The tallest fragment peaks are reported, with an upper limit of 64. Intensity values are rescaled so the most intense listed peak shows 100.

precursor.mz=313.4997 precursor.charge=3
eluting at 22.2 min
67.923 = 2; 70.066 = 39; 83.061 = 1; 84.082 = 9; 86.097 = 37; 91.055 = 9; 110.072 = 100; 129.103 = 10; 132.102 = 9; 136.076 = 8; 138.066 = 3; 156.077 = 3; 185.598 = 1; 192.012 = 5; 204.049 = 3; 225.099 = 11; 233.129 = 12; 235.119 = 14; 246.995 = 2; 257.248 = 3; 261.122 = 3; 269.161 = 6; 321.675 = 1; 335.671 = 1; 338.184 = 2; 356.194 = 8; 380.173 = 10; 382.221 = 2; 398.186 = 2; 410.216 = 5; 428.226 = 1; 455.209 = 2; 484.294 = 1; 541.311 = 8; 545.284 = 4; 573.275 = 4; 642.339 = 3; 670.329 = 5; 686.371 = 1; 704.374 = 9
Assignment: HPYGKSHL - 99%
Modified residues: none
Theoretical neutral mass: 937.4770 Da
Mass error: +0.3 ppm
Intensity explained: 85%
Backbone bonds with an ion: 6 of 7
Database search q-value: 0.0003
Protein match: Zinc finger protein 703 (ZNF703, Q9H7S9)
Location: 546-553
Species: Homo sapiens
Precursor neutral mass: 937.477 Da
Assigned peaks: 70.066 imm(P); 84.082 imm(K-NH3); 86.097 imm(L/I); 110.072 imm(H); 132.102 y1; 136.076 imm(Y); 225.099 int(SH); 233.129 int(PY-CO); 235.119 b2; 261.122 int(PY); 269.161 y2; 335.671 b6²⁺; 338.184 y3-H2O; 356.194 y3; 380.173 b3-H2O; 398.186 b3; 410.216 int(GKSH); 455.209 b4; 484.294 y4; 541.311 y5; 642.339 a6; 670.329 b6; 686.371 y6-H2O; 704.374 y6

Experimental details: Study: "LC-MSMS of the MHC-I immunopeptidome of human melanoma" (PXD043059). Source organism: Homo sapiens. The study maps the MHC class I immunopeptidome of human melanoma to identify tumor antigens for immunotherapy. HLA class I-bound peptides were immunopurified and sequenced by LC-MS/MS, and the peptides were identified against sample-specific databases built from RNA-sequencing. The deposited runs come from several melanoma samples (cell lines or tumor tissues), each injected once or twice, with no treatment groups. Experimental condition: extract: MHC class I immunoprecipitated peptides. No digest: the peptides were measured without adding a protease. Instrument: orbitrap.